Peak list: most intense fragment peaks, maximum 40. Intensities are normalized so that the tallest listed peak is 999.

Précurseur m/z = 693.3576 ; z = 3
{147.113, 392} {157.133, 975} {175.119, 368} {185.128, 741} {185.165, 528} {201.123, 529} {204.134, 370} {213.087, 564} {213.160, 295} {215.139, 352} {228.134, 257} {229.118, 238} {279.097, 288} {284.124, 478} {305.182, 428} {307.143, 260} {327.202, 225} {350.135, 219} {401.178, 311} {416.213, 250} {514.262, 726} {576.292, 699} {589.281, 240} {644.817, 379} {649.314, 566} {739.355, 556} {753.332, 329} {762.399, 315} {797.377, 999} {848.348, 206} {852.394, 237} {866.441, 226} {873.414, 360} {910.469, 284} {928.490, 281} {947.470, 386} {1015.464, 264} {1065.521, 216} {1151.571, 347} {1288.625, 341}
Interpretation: LAYDITLHNQFISEQTGK - confident
Chemical formula: C93H144N24O30
Error: +1.4 ppm
Intensity explained: 36%
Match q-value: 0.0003
Observed mass: 2077.051 Da
Assignments:
147.113 y1
157.133 a2
185.128 b2
204.134 y2
305.182 y3
350.135 internal AYD
416.213 y4-NH3
644.817 y11^2
649.314 y6
762.399 y7
947.470 y16^2
1151.571 y10
1288.625 y11

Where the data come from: enzyme=trypsin. Instrument and fragmentation method: Q Exactive, HCD.